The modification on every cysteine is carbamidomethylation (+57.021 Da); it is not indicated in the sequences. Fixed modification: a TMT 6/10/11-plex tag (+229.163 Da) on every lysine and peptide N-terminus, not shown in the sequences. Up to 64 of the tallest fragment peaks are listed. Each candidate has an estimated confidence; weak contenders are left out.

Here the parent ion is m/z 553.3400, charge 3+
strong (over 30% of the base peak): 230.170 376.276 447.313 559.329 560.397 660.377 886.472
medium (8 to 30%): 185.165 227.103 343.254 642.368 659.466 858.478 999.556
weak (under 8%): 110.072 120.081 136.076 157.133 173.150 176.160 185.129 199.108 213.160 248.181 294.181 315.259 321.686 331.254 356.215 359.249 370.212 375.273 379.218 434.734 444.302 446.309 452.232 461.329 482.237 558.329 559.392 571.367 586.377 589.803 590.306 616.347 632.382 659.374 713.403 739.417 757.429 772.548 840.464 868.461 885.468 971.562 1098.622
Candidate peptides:
  ITDTPEIVLAK, good, 90%
Mods: only the fixed ones; Formula: C70[13C]8H134N14[15N]2O22; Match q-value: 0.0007; Precursor neutral mass: 1656.998 Da; Order not shown by the fragments: none
Fragment matches:
886.472,b6
447.313,y2
660.377,b4
559.329,b3
376.276,y1
560.397,y3
230.170,whole tag
858.478,a6
227.103,int. PE
659.466,y4
343.254,b1
999.556,b7
642.368,b4-H2O
185.165,int. IV-CO
315.259,a1
199.108,int. TP
444.302,b2
632.382,a4
213.160,int. IV
971.562,a7
757.429,b5
868.461,b6-H2O
157.133,int. LA-CO
359.249,y1-NH3
772.548,y5
185.129,int. LA
1098.622,b8
739.417,b5-H2O

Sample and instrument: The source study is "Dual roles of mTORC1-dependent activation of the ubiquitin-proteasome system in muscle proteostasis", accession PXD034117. Origin (species): Mus musculus. Conditions of this sample: material: skeletal muscle. Proteolysis: trypsin. Acquisition instrument: Q Exactive HF.